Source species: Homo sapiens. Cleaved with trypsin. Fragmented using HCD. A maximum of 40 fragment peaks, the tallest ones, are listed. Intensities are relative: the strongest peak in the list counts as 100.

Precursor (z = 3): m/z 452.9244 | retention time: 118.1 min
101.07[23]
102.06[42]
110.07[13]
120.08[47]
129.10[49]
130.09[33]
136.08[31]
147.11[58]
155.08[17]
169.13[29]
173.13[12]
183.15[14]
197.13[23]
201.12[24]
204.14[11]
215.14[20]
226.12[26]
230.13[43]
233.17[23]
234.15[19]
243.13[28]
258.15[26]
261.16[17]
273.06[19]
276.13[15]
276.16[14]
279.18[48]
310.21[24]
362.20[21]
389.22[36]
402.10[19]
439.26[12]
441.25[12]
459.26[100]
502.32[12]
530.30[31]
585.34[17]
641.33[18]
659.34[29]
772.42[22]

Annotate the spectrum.
101.07 immonium Q; 102.06 immonium E; 120.08 immonium F; 129.10 y1-H2O+; 130.09 y1-NH3+; 147.11 y1+; 155.08 int PG; 169.13 int PV-CO; 197.13 int PV; 215.14 int IE-CO; 226.12 int QP; 230.13 y5++; 233.17 a2+; 234.15 y2+; 243.13 int IE; 261.16 b2+; 276.13 int FQ; 310.21 int PVI; 362.20 y4+; 389.22 b3+; 439.26 int PVIE; 441.25 y5-H2O+; 459.26 y5+; 530.30 y6+; 585.34 b5+; 641.33 y7-H2O+; 659.34 y7+; 772.42 y8+

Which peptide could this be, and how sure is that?
1. IFQPVIEAPGASK (prob. 0.99)

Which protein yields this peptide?
Death-inducer obliterator 1 (DIDO1, Q9BTC0), residues 384 to 396.

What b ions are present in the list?
b2, b3 and b5.

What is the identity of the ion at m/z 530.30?
That peak, m/z 530.30, is y6+: the last 6 residues (APGASK), charge 1+.